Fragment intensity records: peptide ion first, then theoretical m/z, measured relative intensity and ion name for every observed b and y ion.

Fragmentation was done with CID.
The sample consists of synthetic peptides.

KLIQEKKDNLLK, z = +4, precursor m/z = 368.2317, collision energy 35
147.113 (rel. int. 49) y1
187.144 (rel. int. 102) y3++
242.168 (rel. int. 33) b4++
242.186 (rel. int. 33) b2
244.153 (rel. int. 3) y6+++
244.166 (rel. int. 3) y4++
247.494 (rel. int. 2) b6+++
260.197 (rel. int. 99) y2
286.852 (rel. int. 28) y7+++
301.679 (rel. int. 4) y5++
328.534 (rel. int. 27) b8+++
329.866 (rel. int. 4) y8+++
355.270 (rel. int. 71) b3
366.549 (rel. int. 2) b9+++
372.552 (rel. int. 7) y9+++
373.281 (rel. int. 29) y3
404.243 (rel. int. 13) b10+++
410.247 (rel. int. 351) y10+++
429.774 (rel. int. 61) y7++
447.942 (rel. int. 1000) y11+++
487.324 (rel. int. 45) y4
492.298 (rel. int. 12) b8++
494.295 (rel. int. 41) y8++
549.319 (rel. int. 48) b9++
558.325 (rel. int. 152) y9++
602.351 (rel. int. 6) y5
605.861 (rel. int. 22) b10++
612.372 (rel. int. 12) b5
614.867 (rel. int. 27) y10++
730.446 (rel. int. 6) y6
740.466 (rel. int. 2) b6

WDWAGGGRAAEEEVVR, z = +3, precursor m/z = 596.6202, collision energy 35
175.119 (rel. int. 5) y1
187.132 (rel. int. 5) y3++
274.187 (rel. int. 20) y2
302.114 (rel. int. 102) b2
316.174 (rel. int. 4) y5++
373.256 (rel. int. 31) y3
380.695 (rel. int. 5) y6++
416.214 (rel. int. 3) y7++
451.733 (rel. int. 1) y8++
479.220 (rel. int. 7) b9++
488.193 (rel. int. 99) b3
502.298 (rel. int. 27) y4
529.783 (rel. int. 16) y9++
558.294 (rel. int. 35) y10++
559.230 (rel. int. 123) b4
579.260 (rel. int. 60) b11++
586.805 (rel. int. 151) y11++
615.315 (rel. int. 1000) y12++
616.251 (rel. int. 163) b5
631.341 (rel. int. 36) y5
643.781 (rel. int. 18) b12++
650.834 (rel. int. 748) y13++
673.273 (rel. int. 6) b6
708.302 (rel. int. 22) b13++
730.294 (rel. int. 4) b7
743.873 (rel. int. 954) y14++
757.837 (rel. int. 10) b14++
760.384 (rel. int. 41) y6
801.387 (rel. int. 168) y15++
807.371 (rel. int. 11) b15++
831.421 (rel. int. 15) y7
886.395 (rel. int. 3) b8
902.458 (rel. int. 8) y8
957.433 (rel. int. 1) b9
1028.470 (rel. int. 5) b10
1058.559 (rel. int. 1) y9
1115.580 (rel. int. 1) y10
1157.512 (rel. int. 1) b11
1286.555 (rel. int. 1) b12
1300.660 (rel. int. 1) y13
1514.666 (rel. int. 1) b14

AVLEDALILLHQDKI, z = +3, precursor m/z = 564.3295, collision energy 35
171.113 (rel. int. 17) b2
260.197 (rel. int. 1) y2
284.197 (rel. int. 9) b3
320.674 (rel. int. 2) y5++
375.224 (rel. int. 1) y3
377.216 (rel. int. 1) y6++
413.239 (rel. int. 5) b4
433.758 (rel. int. 7) y7++
490.300 (rel. int. 9) y8++
503.282 (rel. int. 4) y4
528.266 (rel. int. 6) b5
582.361 (rel. int. 10) y10++
594.853 (rel. int. 1) b11++
599.304 (rel. int. 1) b6
639.874 (rel. int. 31) y11++
640.341 (rel. int. 31) y5
658.882 (rel. int. 1) b12++
704.396 (rel. int. 149) y12++
712.388 (rel. int. 2) b7
716.396 (rel. int. 1) b13++
753.425 (rel. int. 2) y6
760.938 (rel. int. 1000) y13++
780.443 (rel. int. 2) b14++
810.472 (rel. int. 9) y14++
825.472 (rel. int. 3) b8
866.509 (rel. int. 1) y7
938.556 (rel. int. 1) b9
979.594 (rel. int. 1) y8
1051.640 (rel. int. 1) b10
1092.678 (rel. int. 1) y9
1188.699 (rel. int. 1) b11

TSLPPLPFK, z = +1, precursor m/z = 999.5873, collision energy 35
294.181 (rel. int. 8) y2
302.171 (rel. int. 1) b3
391.234 (rel. int. 225) y3
399.224 (rel. int. 4) b4
496.277 (rel. int. 15) b5
504.318 (rel. int. 21) y4
601.371 (rel. int. 78) y5
609.361 (rel. int. 73) b6
698.424 (rel. int. 1000) y6
706.413 (rel. int. 10) b7
811.508 (rel. int. 134) y7
853.482 (rel. int. 29) b8
898.540 (rel. int. 13) y8

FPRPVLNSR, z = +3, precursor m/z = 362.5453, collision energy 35
175.119 (rel. int. 13) y1
188.601 (rel. int. 15) y3++
201.118 (rel. int. 6) b3++
245.128 (rel. int. 73) b2
245.143 (rel. int. 73) y4++
249.645 (rel. int. 22) b4++
262.151 (rel. int. 63) y2
294.677 (rel. int. 3) y5++
299.179 (rel. int. 102) b5++
343.203 (rel. int. 24) y6++
355.721 (rel. int. 133) b6++
376.194 (rel. int. 353) y3
401.230 (rel. int. 13) b3
412.742 (rel. int. 58) b7++
421.254 (rel. int. 141) y7++
456.259 (rel. int. 5) b8++
469.780 (rel. int. 1000) y8++
489.278 (rel. int. 110) y4
498.282 (rel. int. 5) b4
588.346 (rel. int. 5) y5
597.351 (rel. int. 187) b5
685.399 (rel. int. 8) y6
710.435 (rel. int. 17) b6
824.478 (rel. int. 1) b7
841.500 (rel. int. 1) y7

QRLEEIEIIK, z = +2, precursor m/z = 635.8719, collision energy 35
260.197 (rel. int. 186) y2
285.167 (rel. int. 66) b2
308.207 (rel. int. 5) y5++
328.672 (rel. int. 9) b5++
373.281 (rel. int. 216) y3
385.214 (rel. int. 39) b6++
398.251 (rel. int. 27) b3
437.250 (rel. int. 9) y7++
449.735 (rel. int. 221) b7++
493.792 (rel. int. 11) y8++
502.324 (rel. int. 100) y4
506.277 (rel. int. 245) b8++
527.294 (rel. int. 107) b4
615.408 (rel. int. 269) y5
656.336 (rel. int. 198) b5
744.450 (rel. int. 120) y6
769.420 (rel. int. 142) b6
873.493 (rel. int. 58) y7
898.463 (rel. int. 919) b7
986.577 (rel. int. 151) y8
1011.547 (rel. int. 1000) b8
1124.631 (rel. int. 773) b9
1142.678 (rel. int. 35) y9

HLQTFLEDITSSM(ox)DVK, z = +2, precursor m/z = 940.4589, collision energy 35
361.208 (rel. int. 588) y3
379.209 (rel. int. 152) b3
480.257 (rel. int. 136) b4
492.743 (rel. int. 18) b8++
506.237 (rel. int. 19) y9++
508.244 (rel. int. 109) y4
549.285 (rel. int. 5) b9++
595.276 (rel. int. 284) y5
627.300 (rel. int. 515) y11++
627.325 (rel. int. 515) b5
643.325 (rel. int. 23) b11++
682.308 (rel. int. 566) y6
686.841 (rel. int. 8) b12++
740.409 (rel. int. 661) b6
751.358 (rel. int. 37) y13++
760.359 (rel. int. 35) b13++
783.355 (rel. int. 850) y7
815.387 (rel. int. 94) y14++
867.406 (rel. int. 115) b15++
869.452 (rel. int. 766) b7
871.930 (rel. int. 170) y15++
896.439 (rel. int. 886) y8
984.479 (rel. int. 759) b8
1011.466 (rel. int. 769) y9
1097.563 (rel. int. 982) b9
1140.509 (rel. int. 904) y10
1198.610 (rel. int. 495) b10
1253.593 (rel. int. 1000) y11
1285.642 (rel. int. 142) b11
1372.674 (rel. int. 62) b12
1400.661 (rel. int. 472) y12
1501.709 (rel. int. 803) y13
1519.710 (rel. int. 67) b13
1629.768 (rel. int. 909) y14
1634.737 (rel. int. 630) b14
1733.805 (rel. int. 178) b15
1742.852 (rel. int. 73) y15

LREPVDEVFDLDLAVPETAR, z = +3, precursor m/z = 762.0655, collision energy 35
238.627 (rel. int. 4) y4++
246.156 (rel. int. 6) y2
270.192 (rel. int. 17) b2
287.153 (rel. int. 17) y5++
298.182 (rel. int. 16) b5++
336.687 (rel. int. 5) y6++
347.204 (rel. int. 19) y3
372.206 (rel. int. 16) y7++
399.235 (rel. int. 24) b3
420.217 (rel. int. 6) b7++
476.246 (rel. int. 21) y4
486.261 (rel. int. 19) y9++
496.288 (rel. int. 27) b4
542.803 (rel. int. 54) y10++
543.285 (rel. int. 22) b9++
573.299 (rel. int. 971) y5
595.356 (rel. int. 33) b5
600.317 (rel. int. 39) y11++
600.798 (rel. int. 39) b10++
657.340 (rel. int. 108) b11++
672.367 (rel. int. 399) y6
710.383 (rel. int. 145) b6
714.854 (rel. int. 186) b12++
723.385 (rel. int. 24) y13++
743.405 (rel. int. 412) y7
771.396 (rel. int. 44) b13++
787.907 (rel. int. 41) y14++
806.914 (rel. int. 479) b14++
839.426 (rel. int. 13) b7
856.449 (rel. int. 1000) b15++
856.489 (rel. int. 1000) y8
894.954 (rel. int. 18) y16++
904.975 (rel. int. 28) b16++
938.494 (rel. int. 42) b8
943.481 (rel. int. 14) y17++
969.496 (rel. int. 48) b17++
971.516 (rel. int. 75) y9
1020.020 (rel. int. 48) b18++
1055.539 (rel. int. 18) b19++
1084.600 (rel. int. 77) y10
1085.563 (rel. int. 55) b9
1086.053 (rel. int. 14) y19++
1199.627 (rel. int. 13) y11
1200.589 (rel. int. 29) b10
1313.674 (rel. int. 23) b11
1346.695 (rel. int. 4) y12
1428.701 (rel. int. 15) b12
1612.822 (rel. int. 5) b14
1711.890 (rel. int. 5) b15

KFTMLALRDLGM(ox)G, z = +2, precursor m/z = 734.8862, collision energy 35
223.075 (rel. int. 34) y2
276.171 (rel. int. 154) b2
280.096 (rel. int. 85) y3
346.694 (rel. int. 20) b6++
377.218 (rel. int. 41) b3
389.200 (rel. int. 22) y7++
393.180 (rel. int. 137) y4
403.236 (rel. int. 4) b7++
481.260 (rel. int. 30) y9++
481.286 (rel. int. 30) b8++
508.207 (rel. int. 128) y5
508.259 (rel. int. 128) b4
538.800 (rel. int. 151) b9++
595.342 (rel. int. 292) b10++
621.343 (rel. int. 339) b5
623.852 (rel. int. 86) b11++
664.308 (rel. int. 503) y6
670.839 (rel. int. 60) y12++
692.380 (rel. int. 250) b6
697.370 (rel. int. 701) b12++
777.392 (rel. int. 606) y7
805.464 (rel. int. 240) b7
848.429 (rel. int. 1000) y8
961.514 (rel. int. 759) y9
961.565 (rel. int. 759) b8
1076.592 (rel. int. 549) b9
1092.554 (rel. int. 295) y10
1189.676 (rel. int. 405) b10
1193.602 (rel. int. 655) y11
1246.698 (rel. int. 166) b11
1340.670 (rel. int. 476) y12